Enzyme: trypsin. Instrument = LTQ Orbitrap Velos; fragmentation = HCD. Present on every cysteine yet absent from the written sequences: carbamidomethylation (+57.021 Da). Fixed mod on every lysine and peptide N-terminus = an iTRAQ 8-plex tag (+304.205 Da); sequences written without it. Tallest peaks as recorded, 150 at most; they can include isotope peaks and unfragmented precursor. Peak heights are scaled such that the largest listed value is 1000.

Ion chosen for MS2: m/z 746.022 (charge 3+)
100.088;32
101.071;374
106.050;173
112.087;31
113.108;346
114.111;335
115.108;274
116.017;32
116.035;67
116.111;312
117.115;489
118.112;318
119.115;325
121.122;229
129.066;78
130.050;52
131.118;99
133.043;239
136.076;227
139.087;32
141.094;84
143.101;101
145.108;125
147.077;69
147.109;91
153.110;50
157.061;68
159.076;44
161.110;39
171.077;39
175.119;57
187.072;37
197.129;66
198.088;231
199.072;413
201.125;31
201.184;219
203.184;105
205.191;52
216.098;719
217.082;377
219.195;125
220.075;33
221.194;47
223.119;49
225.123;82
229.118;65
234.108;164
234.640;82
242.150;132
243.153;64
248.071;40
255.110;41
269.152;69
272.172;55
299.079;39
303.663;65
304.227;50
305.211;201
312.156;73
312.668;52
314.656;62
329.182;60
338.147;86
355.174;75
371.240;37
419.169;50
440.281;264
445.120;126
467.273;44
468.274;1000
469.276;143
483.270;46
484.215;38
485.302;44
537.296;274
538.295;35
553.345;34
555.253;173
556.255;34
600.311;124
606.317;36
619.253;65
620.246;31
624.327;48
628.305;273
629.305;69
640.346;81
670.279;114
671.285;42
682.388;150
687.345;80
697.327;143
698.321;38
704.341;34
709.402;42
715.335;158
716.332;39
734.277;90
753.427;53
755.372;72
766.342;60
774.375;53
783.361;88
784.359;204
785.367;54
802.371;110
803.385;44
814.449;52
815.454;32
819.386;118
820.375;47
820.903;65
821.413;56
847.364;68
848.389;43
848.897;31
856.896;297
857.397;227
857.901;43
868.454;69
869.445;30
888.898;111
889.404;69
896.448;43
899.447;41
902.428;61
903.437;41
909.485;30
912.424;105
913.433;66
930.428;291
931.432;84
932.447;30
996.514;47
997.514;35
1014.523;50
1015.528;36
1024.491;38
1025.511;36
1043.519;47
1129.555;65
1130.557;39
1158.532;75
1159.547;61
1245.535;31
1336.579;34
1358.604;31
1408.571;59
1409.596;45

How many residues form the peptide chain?
Length: 16 residues.

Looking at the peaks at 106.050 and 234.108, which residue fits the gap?
The spacing of 128.058 matches glutamine (Q), whose residue mass is 128.059.

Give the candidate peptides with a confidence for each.
- YCSSQIDAEM[Oxidation]RDILQS (confidence 99%)

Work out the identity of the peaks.
468.274	b1
216.098	y2-H2O
117.115	reporter
217.082	y2-NH3
101.071	Q immonium
113.108	reporter
114.111	reporter
119.115	reporter
118.112	reporter
116.111	reporter
930.428	b5
115.108	reporter
628.305	b2
440.281	a1
133.043	C(cam) immonium
121.122	reporter
136.076	Y immonium
784.359	b4-H2O
305.211	intact tag
106.050	y1
234.108	y2
715.335	b3
697.327	b3-H2O
469.276	b1 iso1
600.311	a2
888.898	b12++
802.371	b4
912.424	b5-H2O
931.432	b5 iso1
687.345	a3
1158.532	b7
629.305	b2 iso1
889.404	b12++ iso1
913.433	b5-H2O iso1
1129.555	y10-CH4SO
1159.547	b7 iso1
902.428	a5
329.182	y3-H2O
785.367	b4-H2O iso1
774.375	a4
814.449	y7-CH4SO
1014.523	y9-CH4SO
419.169	internal-M[Oxidation]RD
1043.519	b6
803.385	b4 iso1
903.437	a5 iso1
1130.557	a7
716.332	b3 iso1
698.321	b3-H2O iso1
1015.528	a6
1025.511	b6-H2O
815.454	y7-CH4SO iso1
1358.604	b9
112.087	R-NH3 immonium
932.447	b5 iso2

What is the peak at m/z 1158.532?
m/z 1158.532 is b7: the first 7 residues (YCSSQID), charge 1+.

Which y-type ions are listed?
y1 and y2.

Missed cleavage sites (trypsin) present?
n = 1; after R11.

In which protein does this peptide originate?
Vitamin D-binding protein (Gc, P04276, Rattus norvegicus), residues 461 to 476.